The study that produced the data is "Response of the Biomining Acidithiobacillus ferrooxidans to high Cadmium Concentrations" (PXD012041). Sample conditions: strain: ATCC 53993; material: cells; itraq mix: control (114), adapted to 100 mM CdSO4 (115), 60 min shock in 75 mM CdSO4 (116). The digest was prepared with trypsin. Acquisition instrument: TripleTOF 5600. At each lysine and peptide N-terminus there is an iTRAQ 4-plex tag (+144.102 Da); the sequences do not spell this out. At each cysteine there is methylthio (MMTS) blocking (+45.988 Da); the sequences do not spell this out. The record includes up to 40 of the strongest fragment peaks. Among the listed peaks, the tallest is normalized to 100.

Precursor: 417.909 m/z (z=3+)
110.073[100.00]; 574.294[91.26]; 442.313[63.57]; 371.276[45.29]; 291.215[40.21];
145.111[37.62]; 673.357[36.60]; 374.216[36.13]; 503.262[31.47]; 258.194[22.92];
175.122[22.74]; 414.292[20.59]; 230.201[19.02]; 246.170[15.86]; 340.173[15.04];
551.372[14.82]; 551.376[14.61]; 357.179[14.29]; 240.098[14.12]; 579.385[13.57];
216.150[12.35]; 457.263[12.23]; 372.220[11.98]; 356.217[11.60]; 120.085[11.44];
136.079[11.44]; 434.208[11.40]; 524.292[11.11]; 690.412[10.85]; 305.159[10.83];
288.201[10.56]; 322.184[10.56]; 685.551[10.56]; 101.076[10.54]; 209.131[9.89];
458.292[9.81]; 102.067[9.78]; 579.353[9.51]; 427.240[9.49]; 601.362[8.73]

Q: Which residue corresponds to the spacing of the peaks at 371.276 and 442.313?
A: With a residue mass of 71.037, alanine (A) matches the gap of 71.037.

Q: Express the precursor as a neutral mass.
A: (m/z − 1.00728) × 3 = 1250.705 Da.

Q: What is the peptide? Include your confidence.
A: LLAHVAEQAR
Probability correct: 99%

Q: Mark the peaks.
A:
  110.073 imm H
  574.294 y_5
  442.313 b_3
  371.276 b_2
  145.111 cleaved tag
  673.357 y_6
  374.216 y_3
  503.262 y_4
  258.194 b_1
  175.122 y_1
  230.201 a_1
  551.376 a_4
  579.385 b_4